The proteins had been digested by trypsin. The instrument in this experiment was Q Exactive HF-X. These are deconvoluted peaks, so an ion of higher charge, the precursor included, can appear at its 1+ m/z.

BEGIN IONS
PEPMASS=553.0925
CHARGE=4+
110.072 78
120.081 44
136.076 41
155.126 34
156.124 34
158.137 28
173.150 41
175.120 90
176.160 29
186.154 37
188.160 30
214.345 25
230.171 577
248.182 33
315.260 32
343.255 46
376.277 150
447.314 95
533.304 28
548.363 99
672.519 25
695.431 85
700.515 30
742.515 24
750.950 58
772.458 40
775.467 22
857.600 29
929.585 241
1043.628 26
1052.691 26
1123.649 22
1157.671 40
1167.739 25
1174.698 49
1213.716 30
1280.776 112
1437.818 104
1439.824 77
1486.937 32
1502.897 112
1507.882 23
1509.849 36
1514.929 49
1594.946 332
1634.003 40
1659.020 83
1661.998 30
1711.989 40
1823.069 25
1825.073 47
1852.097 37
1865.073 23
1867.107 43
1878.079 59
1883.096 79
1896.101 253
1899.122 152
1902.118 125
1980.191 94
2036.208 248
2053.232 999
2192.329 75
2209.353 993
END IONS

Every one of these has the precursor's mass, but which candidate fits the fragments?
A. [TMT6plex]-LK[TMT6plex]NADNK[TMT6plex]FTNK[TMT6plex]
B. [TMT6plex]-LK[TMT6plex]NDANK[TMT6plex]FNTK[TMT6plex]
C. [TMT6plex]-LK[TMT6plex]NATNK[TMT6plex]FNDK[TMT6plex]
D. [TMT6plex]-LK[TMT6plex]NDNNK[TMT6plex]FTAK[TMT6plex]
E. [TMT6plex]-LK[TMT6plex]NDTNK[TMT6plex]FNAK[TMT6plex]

Choose D, [TMT6plex]-LK[TMT6plex]NDNNK[TMT6plex]FTAK[TMT6plex]. Number of matched b and y ions: 5 for A, 7 for B, 5 for C, 15 for D and 8 for E.

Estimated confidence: secure
Peak assignments: y1 at 376.277, y2 at 447.314, y3 at 548.363, y4 at 695.431, y5 at 1052.691, y7 at 1280.776, y9 at 1509.849, y10 at 1867.107, b1 at 343.255, b2 at 700.515, b4 at 929.585, b5 at 1043.628, b6 at 1157.671, b7 at 1514.929, b8 at 1661.998, a1 at 315.260, a2 at 672.519, a7 at 1486.937, a8 at 1634.003, prec at 2209.353, imm F at 120.081, intact tag at 230.171